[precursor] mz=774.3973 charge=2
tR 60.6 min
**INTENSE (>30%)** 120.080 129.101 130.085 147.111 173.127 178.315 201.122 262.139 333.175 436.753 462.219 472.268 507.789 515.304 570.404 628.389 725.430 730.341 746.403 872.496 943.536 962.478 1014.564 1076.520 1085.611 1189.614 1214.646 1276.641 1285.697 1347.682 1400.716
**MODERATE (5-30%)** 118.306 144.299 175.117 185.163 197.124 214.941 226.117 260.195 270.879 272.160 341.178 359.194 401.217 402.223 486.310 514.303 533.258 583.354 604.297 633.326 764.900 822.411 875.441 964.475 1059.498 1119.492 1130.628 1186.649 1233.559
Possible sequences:
- SIASLNSELSIEER (confident)
Modifications: none | Calculated mass: 1546.7839 Da | Mass error: -2.5 ppm | Intensity explained: 29% | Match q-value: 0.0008
Peaks accounted for: [(175.117, "y1"), (633.326, "y5"), (746.403, "y6"), (875.441, "y7"), (962.478, "y8"), (1076.520, "y9"), (1189.614, "y10"), (1276.641, "y11"), (1347.682, "y12"), (201.122, "b2"), (272.160, "b3"), (359.194, "b4"), (472.268, "b5"), (1059.498, "y9-NH3"), (341.178, "b4-H2O"), (173.127, "a2")]

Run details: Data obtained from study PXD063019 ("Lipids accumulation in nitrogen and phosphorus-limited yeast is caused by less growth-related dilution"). Species listed for the study: Yarrowia lipolytica and Rhodotorula toruloides. Conditions of this sample: strain: IFO0880; material: cells; method: label-free data-dependent acquisition, Orbitrap Fusion Lumos. The protein sample was treated with trypsin for digestion. Precursor fragmentation: HCD.